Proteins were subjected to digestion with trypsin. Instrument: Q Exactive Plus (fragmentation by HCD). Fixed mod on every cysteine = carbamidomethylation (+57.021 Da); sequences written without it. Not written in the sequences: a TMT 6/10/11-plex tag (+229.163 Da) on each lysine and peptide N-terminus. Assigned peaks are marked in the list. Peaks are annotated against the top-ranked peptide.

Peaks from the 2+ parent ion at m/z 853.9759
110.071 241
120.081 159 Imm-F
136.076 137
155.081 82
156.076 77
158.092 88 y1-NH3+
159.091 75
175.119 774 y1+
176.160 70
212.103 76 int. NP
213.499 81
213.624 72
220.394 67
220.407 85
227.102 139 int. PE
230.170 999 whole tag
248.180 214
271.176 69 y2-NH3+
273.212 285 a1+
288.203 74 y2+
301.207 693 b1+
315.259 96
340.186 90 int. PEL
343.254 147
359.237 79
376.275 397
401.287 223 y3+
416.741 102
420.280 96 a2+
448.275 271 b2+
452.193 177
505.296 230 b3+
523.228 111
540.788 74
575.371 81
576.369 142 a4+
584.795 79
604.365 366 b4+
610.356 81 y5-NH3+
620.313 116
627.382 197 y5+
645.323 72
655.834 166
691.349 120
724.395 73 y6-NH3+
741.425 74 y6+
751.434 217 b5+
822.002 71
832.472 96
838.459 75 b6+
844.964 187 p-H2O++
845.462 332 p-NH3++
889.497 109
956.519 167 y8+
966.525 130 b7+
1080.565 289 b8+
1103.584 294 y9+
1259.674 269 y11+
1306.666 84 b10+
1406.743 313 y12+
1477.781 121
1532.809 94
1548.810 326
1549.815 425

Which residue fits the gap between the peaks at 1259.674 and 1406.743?
The distance between the peaks is 147.069, which fits the residue mass of phenylalanine (F), 147.068.

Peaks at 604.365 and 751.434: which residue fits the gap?
The two peaks differ by 147.069; this matches phenylalanine (F), residue mass 147.068.

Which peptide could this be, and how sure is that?
AFGVFSQNPELLR 99%